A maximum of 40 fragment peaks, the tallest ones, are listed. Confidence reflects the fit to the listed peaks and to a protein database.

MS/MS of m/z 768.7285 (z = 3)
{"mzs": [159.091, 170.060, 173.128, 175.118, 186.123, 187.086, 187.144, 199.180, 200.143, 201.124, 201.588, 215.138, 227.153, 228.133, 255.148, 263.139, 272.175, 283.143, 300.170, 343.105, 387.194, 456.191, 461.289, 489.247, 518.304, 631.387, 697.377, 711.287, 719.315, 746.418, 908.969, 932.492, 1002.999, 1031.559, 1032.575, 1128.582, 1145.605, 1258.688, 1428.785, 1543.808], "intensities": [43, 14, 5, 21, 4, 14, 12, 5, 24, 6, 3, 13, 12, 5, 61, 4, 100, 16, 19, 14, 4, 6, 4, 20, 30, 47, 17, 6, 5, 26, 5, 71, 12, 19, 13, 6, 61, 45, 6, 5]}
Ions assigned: y1+ at 175.118; y5+ at 518.304; y6+ at 631.387; y7+ at 746.418; y8+ at 932.492; y9+ at 1031.559; y10+ at 1145.605; y11+ at 1258.688; y13+ at 1428.785; y14+ at 1543.808; y17++ at 908.969; y19++ at 1002.999; b2+ at 300.170; y10-NH3+ at 1128.582; a2+ at 272.175; int. LS-CO at 173.128; int. GK at 186.123; int. LS at 201.124; int. IN at 228.133; W immonium at 159.091
Putative peptide: WLSTGSEDGIINVWDIGTGKR (prob. 99%)
Calculated monoisotopic mass: 2303.1546 Da | Intensity explained: 67% | Protein match: SAGA complex/transcription factor TFIID complex subunit TAF5 (TAF5, P38129) | Residues: 665-685 | Species: Saccharomyces cerevisiae | Measured neutral mass: 2303.164 Da | Residues whose order the peaks leave open: W1-L2, S3-T4, G5-E7, G9-I10, G17-K20

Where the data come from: The analysed material came from Saccharomyces cerevisiae. Recorded for this sample: material: whole cell lysate, affinity pulldown eluate; medium: YPD; time: mid-exponential phase. Peptides were generated by digestion with trypsin. The instrument was Q Exactive.